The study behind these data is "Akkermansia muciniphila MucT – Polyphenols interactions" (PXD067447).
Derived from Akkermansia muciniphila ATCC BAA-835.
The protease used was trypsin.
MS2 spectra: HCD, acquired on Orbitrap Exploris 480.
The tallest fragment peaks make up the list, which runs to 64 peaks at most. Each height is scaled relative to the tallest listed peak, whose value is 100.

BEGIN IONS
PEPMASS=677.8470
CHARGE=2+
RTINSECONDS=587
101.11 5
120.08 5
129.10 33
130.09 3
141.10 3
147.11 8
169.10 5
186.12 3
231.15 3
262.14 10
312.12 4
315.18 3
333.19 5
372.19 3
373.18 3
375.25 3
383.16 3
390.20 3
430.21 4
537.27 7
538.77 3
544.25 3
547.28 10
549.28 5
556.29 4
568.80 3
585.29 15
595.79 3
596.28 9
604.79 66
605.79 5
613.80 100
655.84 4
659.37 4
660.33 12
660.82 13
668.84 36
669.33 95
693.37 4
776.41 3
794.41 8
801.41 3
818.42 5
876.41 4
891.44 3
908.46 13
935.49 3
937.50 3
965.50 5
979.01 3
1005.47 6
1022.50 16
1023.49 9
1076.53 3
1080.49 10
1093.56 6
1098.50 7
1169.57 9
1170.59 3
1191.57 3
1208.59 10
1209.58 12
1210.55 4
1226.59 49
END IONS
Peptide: KGFNNTRFQDK (firm, 99%)
Formula: C59H91N19O18 | Precursor mass error: +0.4 ppm | Matched intensity: 84% | Backbone bonds with an ion: 10 of 10 | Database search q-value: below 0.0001 | Protein match: Large ribosomal subunit protein uL15 (rplO, B2UQM8) | Organism: Akkermansia muciniphila | Observed mass: 1353.679 Da | Residues whose order the peaks leave open: none
Fragment annotation:
ion	m/z
a1+	101.11
imm(F)	120.08
y1-H2O+	129.10
y1-NH3+	130.09
y1+	147.11
b2-NH3+	169.10
b2+	186.12
y2+	262.14
b3-H2O+	315.18
b3+	333.19
y3-H2O+	372.19
y3-NH3+	373.18
y3+	390.20
b4-NH3+	430.21
y4+	537.27
b9-NH3++	538.77
b5-NH3+	544.25
b9++	547.28
y9++	585.29
b10-H2O++	595.79
b10-NH3++	596.28
b10++	604.79
y10++	613.80
parent-H2O++	668.84
parent-NH3++	669.33
y5+	693.37
y6-H2O+	776.41
y6+	794.41
b7+	818.42
y7-NH3+	891.44
y7+	908.46
a8+	937.50
b8+	965.50
y8-NH3+	1005.47
y8+	1022.50
b9-NH3+	1076.53
b9+	1093.56
y9+	1169.57
b10+	1208.59
y10-NH3+	1209.58
y10+	1226.59